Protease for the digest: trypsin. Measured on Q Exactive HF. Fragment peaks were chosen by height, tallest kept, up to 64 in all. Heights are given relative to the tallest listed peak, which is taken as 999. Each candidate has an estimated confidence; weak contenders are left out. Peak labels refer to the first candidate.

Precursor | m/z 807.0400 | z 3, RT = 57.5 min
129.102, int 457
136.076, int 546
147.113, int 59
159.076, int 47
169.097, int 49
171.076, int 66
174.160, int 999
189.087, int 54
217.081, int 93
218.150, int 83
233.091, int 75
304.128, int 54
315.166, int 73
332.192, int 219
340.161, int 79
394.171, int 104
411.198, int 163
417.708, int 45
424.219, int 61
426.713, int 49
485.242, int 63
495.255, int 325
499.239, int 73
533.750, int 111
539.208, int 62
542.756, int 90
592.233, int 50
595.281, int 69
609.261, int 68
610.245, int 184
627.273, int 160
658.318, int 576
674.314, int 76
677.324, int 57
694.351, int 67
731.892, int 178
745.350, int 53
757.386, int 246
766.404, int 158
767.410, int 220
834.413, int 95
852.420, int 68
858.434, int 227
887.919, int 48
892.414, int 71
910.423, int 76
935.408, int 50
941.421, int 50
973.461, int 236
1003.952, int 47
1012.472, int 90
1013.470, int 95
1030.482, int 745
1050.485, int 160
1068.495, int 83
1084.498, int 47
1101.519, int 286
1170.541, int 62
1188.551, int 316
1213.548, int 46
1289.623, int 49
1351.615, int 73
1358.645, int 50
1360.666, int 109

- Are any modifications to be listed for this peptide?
  Yes (deamidation on N1).

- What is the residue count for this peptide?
  Length: 24 residues.

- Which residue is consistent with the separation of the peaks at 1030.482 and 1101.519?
  The spacing comes out at 71.037. That corresponds to alanine (A), residue mass 71.037.

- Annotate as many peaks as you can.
  y1 +K 147.113, y2 +A 218.150, y3 +N 332.192, y4 +Y 495.255, y5 +Y 658.318, y6 +V 757.386, y7 +T 858.434, y8 +D 973.461, y9 +G 1030.482, y10 +A 1101.519, y11 +S 1188.551, y12 +Y 1351.615, b2 +N(deam)T 217.081, b7 627.273, b10 +PSV 910.423, b12 +GT 1068.495, y1-H2O 129.102, y3-NH3 315.166, y9-H2O 1012.472, y10-NH3 1084.498, y11-H2O 1170.541, y17-H2O^2 887.919, b6-NH3 539.208, b7-H2O 609.261, b7-NH3 610.245, b10-H2O 892.414, b12-H2O 1050.485, b13-H2O 1213.548, a2 189.087, internal GT 159.076, internal PA 169.097, internal PAGN 340.161, internal PAGNA 411.198, immonium Y 136.076, y9-H2O+i 1013.470

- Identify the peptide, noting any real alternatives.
  N(deam)TPAGNAPSVGTYSAGDTVYYNAK 0.98

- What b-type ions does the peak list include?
  b2, b7, b10 and b12.

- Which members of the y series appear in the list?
  y1, y2, y3, y4, y5, y6, y7, y8, y9, y10, y11 and y12.

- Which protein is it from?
  Cell wall hydrolase (NAB2_3456, A0AAW3RB42, Lactiplantibacillus plantarum), residues 659 to 682; it is shared, with other genes numbering 3.

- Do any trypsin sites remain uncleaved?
  No missed sites.